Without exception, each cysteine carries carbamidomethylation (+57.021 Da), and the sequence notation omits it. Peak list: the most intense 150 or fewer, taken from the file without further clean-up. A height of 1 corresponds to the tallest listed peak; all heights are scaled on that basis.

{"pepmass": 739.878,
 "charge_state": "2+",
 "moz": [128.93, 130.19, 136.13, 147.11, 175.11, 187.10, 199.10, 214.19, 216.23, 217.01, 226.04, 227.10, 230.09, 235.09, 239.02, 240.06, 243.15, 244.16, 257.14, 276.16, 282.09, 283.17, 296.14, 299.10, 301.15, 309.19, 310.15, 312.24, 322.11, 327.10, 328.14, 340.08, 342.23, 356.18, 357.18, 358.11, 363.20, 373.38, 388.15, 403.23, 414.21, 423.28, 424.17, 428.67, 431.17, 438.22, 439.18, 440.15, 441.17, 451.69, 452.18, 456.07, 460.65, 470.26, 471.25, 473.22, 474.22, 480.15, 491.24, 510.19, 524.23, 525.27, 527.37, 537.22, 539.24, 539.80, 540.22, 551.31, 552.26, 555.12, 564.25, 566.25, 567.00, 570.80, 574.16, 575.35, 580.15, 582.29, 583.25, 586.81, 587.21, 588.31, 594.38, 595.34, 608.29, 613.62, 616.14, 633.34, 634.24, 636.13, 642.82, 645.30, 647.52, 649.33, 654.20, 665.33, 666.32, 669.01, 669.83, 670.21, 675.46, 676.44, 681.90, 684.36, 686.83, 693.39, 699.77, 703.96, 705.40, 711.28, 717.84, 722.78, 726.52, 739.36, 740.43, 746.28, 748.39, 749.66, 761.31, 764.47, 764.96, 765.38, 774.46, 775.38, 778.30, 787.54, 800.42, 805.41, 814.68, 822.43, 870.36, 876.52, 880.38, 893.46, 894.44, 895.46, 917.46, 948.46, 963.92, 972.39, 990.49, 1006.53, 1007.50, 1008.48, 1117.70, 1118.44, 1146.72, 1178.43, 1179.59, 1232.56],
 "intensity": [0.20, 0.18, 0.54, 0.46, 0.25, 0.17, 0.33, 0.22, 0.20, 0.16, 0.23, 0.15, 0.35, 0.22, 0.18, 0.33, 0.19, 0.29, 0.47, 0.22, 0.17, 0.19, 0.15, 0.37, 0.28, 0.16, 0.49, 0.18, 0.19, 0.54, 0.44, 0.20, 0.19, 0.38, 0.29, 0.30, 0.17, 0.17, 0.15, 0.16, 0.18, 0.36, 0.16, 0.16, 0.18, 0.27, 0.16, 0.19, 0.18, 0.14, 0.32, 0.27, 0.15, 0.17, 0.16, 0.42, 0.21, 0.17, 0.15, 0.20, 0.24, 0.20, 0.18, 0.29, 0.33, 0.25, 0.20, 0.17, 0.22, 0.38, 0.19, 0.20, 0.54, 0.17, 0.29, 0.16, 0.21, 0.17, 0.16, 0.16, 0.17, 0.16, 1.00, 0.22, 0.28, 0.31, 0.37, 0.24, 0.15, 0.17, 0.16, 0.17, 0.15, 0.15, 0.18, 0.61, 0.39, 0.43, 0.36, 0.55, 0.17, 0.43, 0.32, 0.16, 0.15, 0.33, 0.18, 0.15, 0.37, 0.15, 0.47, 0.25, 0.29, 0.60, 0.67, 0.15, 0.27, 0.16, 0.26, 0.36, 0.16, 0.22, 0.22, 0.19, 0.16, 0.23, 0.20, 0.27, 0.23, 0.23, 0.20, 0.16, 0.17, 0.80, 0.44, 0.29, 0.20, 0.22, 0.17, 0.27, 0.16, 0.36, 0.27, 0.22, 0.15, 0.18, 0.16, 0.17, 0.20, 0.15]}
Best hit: DTQQIEVAGNLYK (confidence 99%)
Elemental formula: C64H103N17O23; Monoisotopic mass: 1477.7413 Da; Backbone bonds with an ion: 9 of 12
Fragment matches: 136.13 -> immonium Y; 147.11 -> y1; 199.10 -> b2-H2O; 310.15 -> y2; 327.10 -> b3-H2O; 423.28 -> y3; 473.22 -> b4; 537.22 -> y4; 594.38 -> y5; 595.34 -> y5 iso1; 665.33 -> y6; 764.47 -> y7; 893.46 -> y8; 894.44 -> y8 iso1; 1006.53 -> y9; 1007.50 -> y9 iso1

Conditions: This sample is of Trichodesmium erythraeum IMS101 origin. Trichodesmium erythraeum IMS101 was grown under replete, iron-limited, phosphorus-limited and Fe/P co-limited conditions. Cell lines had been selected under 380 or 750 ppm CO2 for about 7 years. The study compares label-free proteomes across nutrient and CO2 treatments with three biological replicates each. The protease used was trypsin. Measured on Orbitrap Fusion. Fragment tolerance: 0.5 m/z.